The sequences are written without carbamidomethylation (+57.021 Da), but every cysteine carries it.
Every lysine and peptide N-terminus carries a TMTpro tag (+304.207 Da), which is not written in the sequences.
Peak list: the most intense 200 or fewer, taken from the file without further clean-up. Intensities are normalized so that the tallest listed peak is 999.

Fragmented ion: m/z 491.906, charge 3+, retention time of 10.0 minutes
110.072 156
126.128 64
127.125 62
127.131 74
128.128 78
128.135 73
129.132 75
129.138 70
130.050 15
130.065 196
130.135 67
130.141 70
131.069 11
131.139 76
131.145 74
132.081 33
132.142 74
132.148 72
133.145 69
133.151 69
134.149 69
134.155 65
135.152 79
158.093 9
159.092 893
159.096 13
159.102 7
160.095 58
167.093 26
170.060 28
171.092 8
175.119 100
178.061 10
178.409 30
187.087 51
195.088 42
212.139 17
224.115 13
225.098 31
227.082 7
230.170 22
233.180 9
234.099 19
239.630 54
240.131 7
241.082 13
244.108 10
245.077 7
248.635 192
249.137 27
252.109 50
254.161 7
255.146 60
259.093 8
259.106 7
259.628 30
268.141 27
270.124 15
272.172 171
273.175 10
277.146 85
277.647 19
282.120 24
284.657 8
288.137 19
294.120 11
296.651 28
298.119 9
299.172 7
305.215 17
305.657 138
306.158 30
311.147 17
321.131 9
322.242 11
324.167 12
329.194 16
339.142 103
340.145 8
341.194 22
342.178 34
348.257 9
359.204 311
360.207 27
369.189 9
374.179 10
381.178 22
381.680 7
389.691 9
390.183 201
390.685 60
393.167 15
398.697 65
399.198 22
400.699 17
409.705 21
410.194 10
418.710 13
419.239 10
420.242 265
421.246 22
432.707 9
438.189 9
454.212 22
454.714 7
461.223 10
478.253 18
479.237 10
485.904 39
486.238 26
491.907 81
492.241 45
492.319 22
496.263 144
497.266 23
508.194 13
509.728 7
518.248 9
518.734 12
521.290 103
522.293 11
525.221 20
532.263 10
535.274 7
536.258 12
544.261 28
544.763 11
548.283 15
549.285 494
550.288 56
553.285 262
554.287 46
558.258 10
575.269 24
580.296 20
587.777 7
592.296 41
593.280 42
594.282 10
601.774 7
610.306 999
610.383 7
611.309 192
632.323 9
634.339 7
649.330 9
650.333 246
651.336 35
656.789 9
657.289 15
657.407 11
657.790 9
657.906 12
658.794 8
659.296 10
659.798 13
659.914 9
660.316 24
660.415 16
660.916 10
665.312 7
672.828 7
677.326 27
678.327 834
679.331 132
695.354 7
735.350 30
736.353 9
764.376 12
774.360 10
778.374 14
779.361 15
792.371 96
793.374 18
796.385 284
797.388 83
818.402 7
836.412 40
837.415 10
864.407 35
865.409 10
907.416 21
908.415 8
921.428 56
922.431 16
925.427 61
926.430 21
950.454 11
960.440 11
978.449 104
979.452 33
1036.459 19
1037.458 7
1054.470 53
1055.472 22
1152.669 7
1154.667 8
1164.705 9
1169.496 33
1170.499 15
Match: DEEWGGHSPR - firm
Mods: only the fixed ones; Elemental formula: C57[13C]7H93N17[15N]2O21; Calculated mass: 1472.6969 Da; Intensity explained: 87%; Organism: Homo sapiens; Residues the ladder does not order: none
Peak labels: 175.119 y(1), 272.172 y(2), 359.204 y(3), 496.263 y(4), 248.635 y(4)²⁺, 553.285 y(5), 277.146 y(5)²⁺, 610.306 y(6), 305.657 y(6)²⁺, 796.385 y(7), 398.697 y(7)²⁺, 925.427 y(8), 1054.470 y(9), 420.242 b(1), 549.285 b(2), 678.327 b(3), 864.407 b(4), 921.428 b(5), 978.449 b(6), 558.258 b(7)²⁺, 601.774 b(8)²⁺, 158.093 y(1)-NH3, 254.161 y(2)-H2O, 255.146 y(2)-NH3, 341.194 y(3)-H2O, 342.178 y(3)-NH3, 478.253 y(4)-H2O, 479.237 y(4)-NH3, 239.630 y(4)-H2O²⁺, 535.274 y(5)-H2O, 536.258 y(5)-NH3, 268.141 y(5)-H2O²⁺, 592.296 y(6)-H2O, 593.280 y(6)-NH3, 296.651 y(6)-H2O²⁺, 778.374 y(7)-H2O, 779.361 y(7)-NH3, 389.691 y(7)-H2O²⁺, 390.183 y(7)-NH3²⁺, 907.416 y(8)-H2O, 454.212 y(8)-H2O²⁺, 1036.459 y(9)-H2O, 518.734 y(9)-H2O²⁺, 660.316 b(3)-H2O, 960.440 b(6)-H2O, 521.290 a(2), 650.333 a(3), 836.412 a(4), 950.454 a(6), 485.904 precursor-H2O³⁺, 491.907 precursor³⁺, 167.093 int GH-CO, 195.088 int GH, 225.098 int HS, 241.082 int EE-H2O, 244.108 int WG, 252.109 int GGH, 259.093 int EE, 282.120 int GHS, 339.142 int GGHS, 438.189 int WGGH, 110.072 Imm-H, 159.092 Imm-W, 305.215 cleaved tag, 126.128 tag reporter, 127.125 tag reporter, 127.131 tag reporter, 128.128 tag reporter, 128.135 tag reporter, 129.132 tag reporter, 129.138 tag reporter, 130.135 tag reporter, 130.141 tag reporter, 131.139 tag reporter, 131.145 tag reporter, 132.142 tag reporter, 132.148 tag reporter, 133.145 tag reporter, 133.151 tag reporter, 134.149 tag reporter, 134.155 tag reporter, 135.152 tag reporter, 160.095 Imm-W+i, 240.131 y(4)-H2O²⁺+i, 249.137 y(4)²⁺+i, 273.175 y(2)+i, 277.647 y(5)²⁺+i, 306.158 y(6)²⁺+i, 340.145 int GGHS+i, 360.207 y(3)+i, 390.685 y(7)-NH3²⁺+i, 399.198 y(7)²⁺+i, 421.246 b(1)+i, 454.714 y(8)-H2O²⁺+i, 486.238 precursor-H2O³⁺+i, 492.241 precursor³⁺+i, 497.266 y(4)+i, 522.293 a(2)+i, 550.288 b(2)+i, 554.287 y(5)+i, 594.282 y(6)-NH3+i, 611.309 y(6)+i, 651.336 a(3)+i, 679.331 b(3)+i, 797.388 y(7)+i, 837.415 a(4)+i, 865.409 b(4)+i, 908.415 y(8)-H2O+i, 922.431 b(5)+i, 926.430 y(8)+i, 979.452 b(6)+i, 1037.458 y(9)-H2O+i, 1055.472 y(9)+i

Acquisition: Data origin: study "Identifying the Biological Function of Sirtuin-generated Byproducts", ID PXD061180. Sample from Homo sapiens. Sample details: strain: HCT116; material: cell lysate; extract: soluble fraction after 48-58 °C heat gradient; multiplexed treatments: water control, O-acetyl-ADP-ribose, ADP-ribose, nicotinamide, NAD, AMP (1 mM each). Digestion of the proteins employed trypsin. Fragmentation by HCD; spectra measured on Orbitrap Fusion Lumos.